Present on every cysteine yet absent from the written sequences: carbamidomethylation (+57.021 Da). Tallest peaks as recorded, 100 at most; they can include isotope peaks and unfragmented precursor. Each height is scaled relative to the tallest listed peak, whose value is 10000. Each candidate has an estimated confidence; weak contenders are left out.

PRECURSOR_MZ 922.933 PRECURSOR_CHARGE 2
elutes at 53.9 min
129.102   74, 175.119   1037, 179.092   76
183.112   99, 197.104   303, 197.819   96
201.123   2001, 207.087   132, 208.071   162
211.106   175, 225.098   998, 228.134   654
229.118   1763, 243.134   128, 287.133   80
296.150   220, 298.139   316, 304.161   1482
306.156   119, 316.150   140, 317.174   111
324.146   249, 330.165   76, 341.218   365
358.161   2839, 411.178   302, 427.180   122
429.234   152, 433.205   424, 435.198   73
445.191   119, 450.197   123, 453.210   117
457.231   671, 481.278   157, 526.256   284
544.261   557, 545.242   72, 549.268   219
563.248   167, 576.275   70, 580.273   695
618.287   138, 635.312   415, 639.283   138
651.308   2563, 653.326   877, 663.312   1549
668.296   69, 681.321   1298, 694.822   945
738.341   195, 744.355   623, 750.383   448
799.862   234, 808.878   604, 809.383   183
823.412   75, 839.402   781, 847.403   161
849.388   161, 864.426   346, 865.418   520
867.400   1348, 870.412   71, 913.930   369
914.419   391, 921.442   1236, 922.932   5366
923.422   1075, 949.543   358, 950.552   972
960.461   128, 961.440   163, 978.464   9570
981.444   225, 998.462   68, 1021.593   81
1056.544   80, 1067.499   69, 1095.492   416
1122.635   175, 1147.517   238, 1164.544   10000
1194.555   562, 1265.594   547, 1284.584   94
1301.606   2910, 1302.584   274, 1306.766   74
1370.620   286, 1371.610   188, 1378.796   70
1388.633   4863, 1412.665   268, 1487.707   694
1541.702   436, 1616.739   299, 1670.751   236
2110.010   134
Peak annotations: 175.119 y1, 304.161 y2, 433.205 y3, 580.273 y4, 651.308 y5, 750.383 y6, 864.426 y7, 978.464 y9, 1164.544 y10, 1301.606 y11, 1388.633 y12, 694.822 y12^2+, 1487.707 y13, 744.355 y13^2+, 1616.739 y14, 808.878 y14^2+, 865.418 y15^2+, 229.118 b2, 358.161 b3, 457.231 b4, 544.261 b5, 681.321 b6, 867.400 b7, 981.444 b9, 1095.492 b10, 1194.555 b11, 1265.594 b12, 1412.665 b13, 1541.702 b14, 1670.751 b15, 287.133 y2-17, 563.248 y4-17, 847.403 y7-17, 960.461 y9-18, 961.440 y9-17, 1147.517 y10-17, 1284.584 y11-17, 1370.620 y12-18, 211.106 b2-18, 526.256 b5-18, 663.312 b6-18, 849.388 b7-18, 201.123 a2, 330.165 a3, 429.234 a4, 653.326 a6, 839.402 a7, 1067.499 a10, 913.930 prec-18^2+, 914.419 prec-17^2+, 922.932 prec^2+, 197.104 int. SH-28, 207.087 int. SH-18, 225.098 int. SH, 243.134 int. IE, 296.150 int. HW-28, 298.139 int. EVS-18, 316.150 int. EVS, 324.146 int. HW, 411.178 int. SHW, 453.210 int. EVSH, 809.383 y14^2+ isotope
Peptide call: DIEVSHWGGNVAFEER - secure
Modified residues: none; Formula: C81H117N23O27; Monoisotopic mass: 1843.8489 Da; Bond coverage: 14 of 15; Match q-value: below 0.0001; Observed mass: 1843.851 Da; Stretches of unproven order: none

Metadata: The sample was obtained from Sordaria macrospora. Experimental condition: strain: R19027 (wild type); genotype: wild type; genome: PRJNA391581; material: mycelium; time: 7 days; medium: BMM liquid medium; method: trypsin digestion, pH 8. Proteolytic enzyme: trypsin.